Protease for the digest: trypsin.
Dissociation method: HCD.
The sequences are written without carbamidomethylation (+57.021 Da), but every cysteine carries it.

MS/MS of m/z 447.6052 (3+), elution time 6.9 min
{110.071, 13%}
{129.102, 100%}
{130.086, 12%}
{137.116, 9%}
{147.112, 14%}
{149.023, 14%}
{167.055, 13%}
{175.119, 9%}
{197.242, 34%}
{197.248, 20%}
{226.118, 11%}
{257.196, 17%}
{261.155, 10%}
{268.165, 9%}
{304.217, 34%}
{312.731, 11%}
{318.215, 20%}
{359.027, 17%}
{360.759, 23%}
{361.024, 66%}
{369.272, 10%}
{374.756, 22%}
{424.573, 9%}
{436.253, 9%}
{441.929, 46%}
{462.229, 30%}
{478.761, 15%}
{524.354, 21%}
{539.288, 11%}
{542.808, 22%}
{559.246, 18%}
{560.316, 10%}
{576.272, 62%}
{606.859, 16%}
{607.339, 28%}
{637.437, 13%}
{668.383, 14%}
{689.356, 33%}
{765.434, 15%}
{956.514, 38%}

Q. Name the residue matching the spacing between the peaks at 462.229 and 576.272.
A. The distance between the peaks is 114.043, which fits the residue mass of asparagine (N), 114.043.

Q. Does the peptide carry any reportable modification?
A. None.

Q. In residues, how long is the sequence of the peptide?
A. Residues: 12.

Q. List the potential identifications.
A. KKKPGLLNSNNK (confidence 99%)

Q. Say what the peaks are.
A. 147.112 (y1), 261.155 (y2), 462.229 (y4), 576.272 (y5), 689.356 (y6), 956.514 (y9), 478.761 (y9^2), 542.808 (y10^2), 606.859 (y11^2), 257.196 (b2), 129.102 (b2^2), 130.086 (y1-NH3), 559.246 (y5-NH3), 318.215 (b6-NH3^2), 374.756 (b7-NH3^2), 441.929 (precursor-NH3^3), 268.165 (int(PGL))

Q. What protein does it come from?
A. MYND-type zinc finger-containing chromatin reader ZMYND8 (ZMYND8, Q9ULU4), residues 45 to 56.

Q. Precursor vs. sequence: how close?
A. The error is +0.1 ppm, given a calculated m/z of 447.6051.